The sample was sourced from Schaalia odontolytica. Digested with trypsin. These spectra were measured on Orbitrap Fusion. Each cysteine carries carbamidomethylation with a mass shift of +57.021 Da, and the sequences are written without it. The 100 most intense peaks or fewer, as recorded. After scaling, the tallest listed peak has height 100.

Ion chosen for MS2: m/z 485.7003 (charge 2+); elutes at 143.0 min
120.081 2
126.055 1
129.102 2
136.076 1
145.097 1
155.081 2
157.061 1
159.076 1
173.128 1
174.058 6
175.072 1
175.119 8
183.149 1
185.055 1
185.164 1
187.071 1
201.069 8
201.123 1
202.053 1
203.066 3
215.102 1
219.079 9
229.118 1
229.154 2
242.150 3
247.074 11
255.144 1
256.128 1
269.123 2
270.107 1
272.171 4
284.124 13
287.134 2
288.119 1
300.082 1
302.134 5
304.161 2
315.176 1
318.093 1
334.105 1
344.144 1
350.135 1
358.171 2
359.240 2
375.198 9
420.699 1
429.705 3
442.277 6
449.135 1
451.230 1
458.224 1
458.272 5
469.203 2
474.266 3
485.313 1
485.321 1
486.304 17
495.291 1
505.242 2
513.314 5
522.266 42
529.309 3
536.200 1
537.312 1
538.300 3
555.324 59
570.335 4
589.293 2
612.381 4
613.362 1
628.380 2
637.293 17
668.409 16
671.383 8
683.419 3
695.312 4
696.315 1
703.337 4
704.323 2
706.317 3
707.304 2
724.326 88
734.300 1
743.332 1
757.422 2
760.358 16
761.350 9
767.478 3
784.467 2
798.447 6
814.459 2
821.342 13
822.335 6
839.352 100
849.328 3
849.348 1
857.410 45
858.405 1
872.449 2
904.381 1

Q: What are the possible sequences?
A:
1. MDSDFAER, confident, 99%

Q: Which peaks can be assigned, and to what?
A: 120.081: immonium F, 175.072: internal DS-CO, 175.119: y1, 185.055: internal DS-H2O, 203.066: internal DS, 219.079: a2, 247.074: b2, 287.134: y2-NH3, 300.082: internal DSD-H2O, 304.161: y2, 318.093: internal DSD, 334.105: b3, 350.135: internal SDF, 358.171: y3-NH3, 375.198: y3, 449.135: b4, 505.242: y4-NH3, 522.266: y4, 637.293: y5, 706.317: y6-H2O, 707.304: y6-NH3, 724.326: y6, 821.342: y7-H2O, 839.352: y7

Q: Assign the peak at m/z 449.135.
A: m/z 449.135 represents b4, namely the first 4 residues (MDSD), charge 1+.